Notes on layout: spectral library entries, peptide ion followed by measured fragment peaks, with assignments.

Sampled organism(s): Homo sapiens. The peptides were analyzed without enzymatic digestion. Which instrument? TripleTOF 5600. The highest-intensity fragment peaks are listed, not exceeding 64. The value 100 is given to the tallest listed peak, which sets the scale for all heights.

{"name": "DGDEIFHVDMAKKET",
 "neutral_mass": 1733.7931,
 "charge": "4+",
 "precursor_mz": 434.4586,
 "data": [[102.057, 12, "y1-H2O"], [110.070, 24, "imm H"], [120.080, 20, "imm F"], [127.049, 25], [129.101, 34], [145.059, 12, "a2"], [173.054, 31, "b2"], [237.131, 12], [245.071, 12], [245.080, 15, "int DE"], [257.137, 17, "int FH-CO"], [270.071, 22, "b3-H2O"], [285.128, 33], [285.138, 18, "int FH"], [285.145, 21], [395.158, 12], [402.540, 59, "y10^3"], [425.700, 32], [429.956, 28, "precursor-H2O^4"], [440.236, 24, "y11^3"], [477.258, 23], [483.251, 22, "y12^3"], [499.236, 22, "int FHVD"], [505.301, 14, "y4"], [521.579, 14], [521.586, 17, "y13^3"], [521.607, 21], [540.605, 17, "y14^3"], [576.335, 12, "y5"], [576.347, 15], [707.354, 32], [707.374, 23, "y6"], [707.385, 18], [723.361, 17], [723.380, 12], [753.387, 17], [806.387, 12], [856.405, 12], [867.633, 14], [921.462, 22], [921.479, 28, "y8"], [953.528, 14], [1058.512, 20], [1058.535, 46, "y9"], [1058.563, 24], [1058.576, 26], [1104.548, 12], [1205.583, 65], [1205.589, 30, "y10"], [1205.613, 73], [1205.700, 14], [1273.480, 14], [1318.700, 21, "y11"], [1318.735, 27], [1429.723, 100, "y12-H2O"], [1447.756, 27, "y12"], [1562.770, 77, "y13"], [1619.741, 15], [1619.803, 29, "y14"], [1619.824, 20], [1699.815, 40], [1716.837, 39], [1732.931, 16], [1733.894, 33]]}
Conf.: 99%